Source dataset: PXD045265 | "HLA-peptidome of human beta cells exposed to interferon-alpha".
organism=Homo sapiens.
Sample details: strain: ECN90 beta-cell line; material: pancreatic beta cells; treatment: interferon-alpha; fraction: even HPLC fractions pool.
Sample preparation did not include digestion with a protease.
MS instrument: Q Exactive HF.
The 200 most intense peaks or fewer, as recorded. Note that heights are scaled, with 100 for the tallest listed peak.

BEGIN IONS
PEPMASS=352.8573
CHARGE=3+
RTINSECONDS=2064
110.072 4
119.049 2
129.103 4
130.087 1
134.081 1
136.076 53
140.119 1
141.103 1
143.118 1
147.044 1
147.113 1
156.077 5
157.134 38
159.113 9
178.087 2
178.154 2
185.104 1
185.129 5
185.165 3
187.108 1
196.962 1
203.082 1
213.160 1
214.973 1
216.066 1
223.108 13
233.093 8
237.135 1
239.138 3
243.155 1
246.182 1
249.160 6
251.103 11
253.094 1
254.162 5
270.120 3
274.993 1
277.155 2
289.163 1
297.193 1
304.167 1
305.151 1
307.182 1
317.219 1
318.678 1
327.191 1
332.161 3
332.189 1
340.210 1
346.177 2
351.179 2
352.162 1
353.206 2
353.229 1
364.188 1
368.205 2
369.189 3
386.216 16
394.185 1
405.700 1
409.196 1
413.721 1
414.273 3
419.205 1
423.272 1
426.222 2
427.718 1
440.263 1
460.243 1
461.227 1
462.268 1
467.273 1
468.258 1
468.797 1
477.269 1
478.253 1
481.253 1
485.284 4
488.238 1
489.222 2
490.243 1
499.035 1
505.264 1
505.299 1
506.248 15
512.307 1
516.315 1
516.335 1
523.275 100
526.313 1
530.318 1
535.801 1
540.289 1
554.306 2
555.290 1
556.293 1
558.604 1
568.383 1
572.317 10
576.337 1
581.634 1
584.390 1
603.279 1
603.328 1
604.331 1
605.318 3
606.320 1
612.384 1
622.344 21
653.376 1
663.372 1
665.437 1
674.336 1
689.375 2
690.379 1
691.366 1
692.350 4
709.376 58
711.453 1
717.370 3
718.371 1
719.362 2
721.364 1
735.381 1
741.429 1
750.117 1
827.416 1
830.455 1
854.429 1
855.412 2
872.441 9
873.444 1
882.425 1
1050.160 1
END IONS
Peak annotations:
156.08: y1
270.12: y2
426.22: y3
523.28: y4
622.34: y5
709.38: y6
872.44: y7
185.13: b2
253.09: y2-NH3
409.20: y3-NH3
505.26: y4-H2O
506.25: y4-NH3
605.32: y5-NH3
691.37: y6-H2O
692.35: y6-NH3
854.43: y7-H2O
855.41: y7-NH3
427.72: y7-H2O(2+)
157.13: a2
159.11: internal SV-CO
187.11: internal SV
223.11: internal YS-CO
233.09: internal YS-H2O
249.16: internal LY-CO
251.10: internal YS
254.16: internal PR
277.16: internal LY
346.18: internal LYS-H2O
353.23: internal VPR
364.19: internal LYS
368.21: internal PRN
440.26: internal SVPR
467.27: internal VPRN
110.07: imm H
136.08: imm Y
606.32: y5-NH3 iso1
873.44: y7 iso1
ID: ALYSVPRNH - 99%
PTMs: none
Chemical formula: C47H73N15O13
Calculated monoisotopic mass: 1055.5512 Da
Mass error: -1.1 ppm
Explained intensity: 78%
Cleavages seen: 7 of 8
Stretches of unproven order: A1-L2